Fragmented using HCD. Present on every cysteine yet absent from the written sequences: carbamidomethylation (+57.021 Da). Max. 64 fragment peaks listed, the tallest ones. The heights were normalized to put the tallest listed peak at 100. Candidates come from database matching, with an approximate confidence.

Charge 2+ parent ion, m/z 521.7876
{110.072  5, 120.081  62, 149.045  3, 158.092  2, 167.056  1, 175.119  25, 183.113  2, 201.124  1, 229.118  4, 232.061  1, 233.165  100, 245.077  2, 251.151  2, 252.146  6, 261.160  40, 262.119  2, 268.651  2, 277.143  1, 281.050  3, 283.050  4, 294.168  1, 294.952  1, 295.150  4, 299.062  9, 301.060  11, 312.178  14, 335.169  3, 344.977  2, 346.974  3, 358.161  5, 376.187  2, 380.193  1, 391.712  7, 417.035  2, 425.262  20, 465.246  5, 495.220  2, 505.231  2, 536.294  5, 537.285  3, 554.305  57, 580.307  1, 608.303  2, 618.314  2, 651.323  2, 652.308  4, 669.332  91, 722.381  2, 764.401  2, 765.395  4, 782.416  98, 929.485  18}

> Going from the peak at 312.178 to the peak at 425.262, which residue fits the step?
Peak-to-peak difference 113.084; matches leucine or isoleucine (L/I), residue mass 113.084.

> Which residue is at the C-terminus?
R = arginine.

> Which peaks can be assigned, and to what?
y1 +R 175.119, y2 +H 312.178, y3 +I 425.262, y4 +E 554.305, y5 +D 669.332, y5 2+ 335.169, y6 +I 782.416, y6 2+ 391.712, y7 +F 929.485, y7 2+ 465.246, b2 +LF 261.160, b5 +IDE 618.314, y1-NH3 158.092, y2-H2O 294.168, y2-NH3 295.150, y4-H2O 536.294, y4-H2O 2+ 268.651, y5-H2O 651.323, y5-NH3 652.308, y6-H2O 764.401, y6-NH3 765.395, a2 233.165, internal-ID-CO 201.124, internal-ID 229.118, internal-DE 245.077, internal-IH 251.151, internal-IDE 358.161, internal-FID 376.187, internal-EIH 380.193, internal-DEIH 495.220, internal-FIDE 505.231, Imm-H 110.072, Imm-F 120.081

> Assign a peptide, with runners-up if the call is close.
* LFIDEIHR	99%

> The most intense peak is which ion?
Assignment for m/z 233.165: a2, i.e. the first 2 residues (LF), charge 1+, minus CO.

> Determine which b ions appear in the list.
b2 and b5.

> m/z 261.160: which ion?
The peak at m/z 261.160 belongs to b2, i.e. the first 2 residues (LF), charge 1+.

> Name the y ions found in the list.
y1, y2, y3, y4, y5, y6 and y7.